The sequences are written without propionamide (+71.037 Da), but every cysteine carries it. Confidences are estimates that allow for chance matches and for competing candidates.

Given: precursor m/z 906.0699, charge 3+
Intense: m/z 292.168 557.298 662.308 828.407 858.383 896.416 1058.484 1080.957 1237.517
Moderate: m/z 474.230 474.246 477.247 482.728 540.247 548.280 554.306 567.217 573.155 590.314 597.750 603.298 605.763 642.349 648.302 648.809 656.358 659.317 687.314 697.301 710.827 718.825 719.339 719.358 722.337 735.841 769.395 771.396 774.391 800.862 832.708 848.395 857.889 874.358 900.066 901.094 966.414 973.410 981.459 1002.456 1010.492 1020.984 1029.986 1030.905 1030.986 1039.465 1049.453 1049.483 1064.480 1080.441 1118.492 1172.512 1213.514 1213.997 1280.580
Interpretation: YKDSAQRDDMIFEDCGDVPSEPK [near certain]
Chemical formula: C114H174N30O43S2
Calculated monoisotopic mass: 2715.1792 Da
Mass error: +3.2 ppm
Cleavages seen: 12 of 22
Source protein: Sodium/potassium-transporting ATPase subunit beta-1 (ATP1B1, P05026)
Residues: 112-134
Peak identities: b2 at 292.168, b8^2+ at 482.728, b9^2+ at 540.247, y5 at 557.298, b10^2+ at 605.763, y6 at 656.358, b11^2+ at 662.308, y12^2+ at 697.301, b12^2+ at 735.841, y7 at 771.396, y8 at 828.407, b14^2+ at 857.889, prec-H2O^3+ at 900.066, b16^2+ at 973.410, y9 at 1002.456, b17^2+ at 1030.905, b18^2+ at 1080.441, b20^2+ at 1172.512

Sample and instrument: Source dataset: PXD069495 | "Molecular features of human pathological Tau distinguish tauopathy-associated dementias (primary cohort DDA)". Source organism: Homo sapiens. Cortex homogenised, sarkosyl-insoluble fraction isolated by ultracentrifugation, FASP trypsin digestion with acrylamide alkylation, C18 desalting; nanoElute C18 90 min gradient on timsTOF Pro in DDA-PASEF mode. Recorded for this sample: material: cerebral cortex; clinical group: Alzheimer disease; extract: sarkosyl-insoluble fraction. Cleaved with trypsin. The instrument in this experiment was timsTOF Pro.